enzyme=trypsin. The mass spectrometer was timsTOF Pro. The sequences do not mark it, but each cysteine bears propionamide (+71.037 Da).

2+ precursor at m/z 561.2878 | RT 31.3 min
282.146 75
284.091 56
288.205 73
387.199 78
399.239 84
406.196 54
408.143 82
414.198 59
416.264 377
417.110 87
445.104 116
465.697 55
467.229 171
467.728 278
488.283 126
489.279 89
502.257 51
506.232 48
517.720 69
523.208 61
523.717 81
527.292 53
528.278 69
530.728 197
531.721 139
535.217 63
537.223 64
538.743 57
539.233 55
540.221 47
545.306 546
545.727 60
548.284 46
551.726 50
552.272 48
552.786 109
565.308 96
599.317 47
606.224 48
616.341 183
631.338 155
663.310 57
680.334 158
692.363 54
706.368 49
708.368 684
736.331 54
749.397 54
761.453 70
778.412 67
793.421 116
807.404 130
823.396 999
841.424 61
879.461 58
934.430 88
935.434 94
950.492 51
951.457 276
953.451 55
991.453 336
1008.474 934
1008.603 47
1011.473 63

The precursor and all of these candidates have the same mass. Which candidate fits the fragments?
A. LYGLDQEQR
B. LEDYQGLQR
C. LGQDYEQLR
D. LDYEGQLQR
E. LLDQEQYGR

C fits best. The number of matched b and y ions is 1 for A, 2 for B, 8 for C, 2 for D and 1 for E.

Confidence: 99%
Peak identities:
| m/z | ion |
|---|---|
| 282.146 | b3-NH3 |
| 288.205 | y2 |
| 399.239 | y3-NH3 |
| 408.143 | DYE internal |
| 414.198 | b4 |
| 416.264 | y3 |
| 467.229 | y7-H2O²⁺ |
| 527.292 | y4-H2O |
| 528.278 | y4-NH3 |
| 545.306 | y4 |
| 552.272 | p-H2O²⁺ |
| 708.368 | y5 |
| 823.396 | y6 |
| 934.430 | y7-NH3 |
| 935.434 | y7-NH3+i |
| 951.457 | y7 |
| 991.453 | y8-NH3 |
| 1008.474 | y8 |